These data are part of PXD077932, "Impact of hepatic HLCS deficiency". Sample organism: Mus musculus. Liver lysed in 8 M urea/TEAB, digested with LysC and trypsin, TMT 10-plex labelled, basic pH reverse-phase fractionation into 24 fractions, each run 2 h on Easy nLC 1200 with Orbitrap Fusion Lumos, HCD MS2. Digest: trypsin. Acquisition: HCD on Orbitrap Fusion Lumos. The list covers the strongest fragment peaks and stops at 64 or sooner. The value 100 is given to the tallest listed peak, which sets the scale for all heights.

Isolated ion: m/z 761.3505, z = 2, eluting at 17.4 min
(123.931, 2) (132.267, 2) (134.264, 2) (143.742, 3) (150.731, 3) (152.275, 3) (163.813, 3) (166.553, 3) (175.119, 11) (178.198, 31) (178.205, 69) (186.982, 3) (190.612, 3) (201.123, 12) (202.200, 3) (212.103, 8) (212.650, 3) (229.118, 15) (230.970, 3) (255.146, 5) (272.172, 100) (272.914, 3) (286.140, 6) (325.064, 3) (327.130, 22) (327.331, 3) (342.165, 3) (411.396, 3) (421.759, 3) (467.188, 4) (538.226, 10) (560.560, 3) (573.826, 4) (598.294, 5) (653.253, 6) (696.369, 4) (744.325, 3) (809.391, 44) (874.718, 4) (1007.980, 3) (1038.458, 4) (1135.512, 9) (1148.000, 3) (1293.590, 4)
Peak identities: y1 +R 175.119, y2 +P 272.172, y7 809.391, y9 +ND 1038.458, y12 +GTP 1293.590, b2 +VE 229.118, b3 +G 286.140, b11 1135.512, y2-NH3 255.146, a2 201.123, PN internal 212.103, PND internal 327.130, PNDPN internal 538.226
Proposed peptides:
* VEGTPNDPNPNDPR - confident, 99%
Calculated mass: 1520.6855 Da
Error: +0.6 ppm
Matched intensity: 56%
Backbone bonds with an ion: 7 of 13
Protein: Mannose-1-phosphate guanylyltransferase regulatory subunit alpha (Gmppa, Q922H4)
Position in protein: 353-366
Protein's organism: Mus musculus
Precursor neutral mass: 1520.686 Da
Order not fixed by the main ion series: V1-E2, T4-P5, N6-D7, P8-N11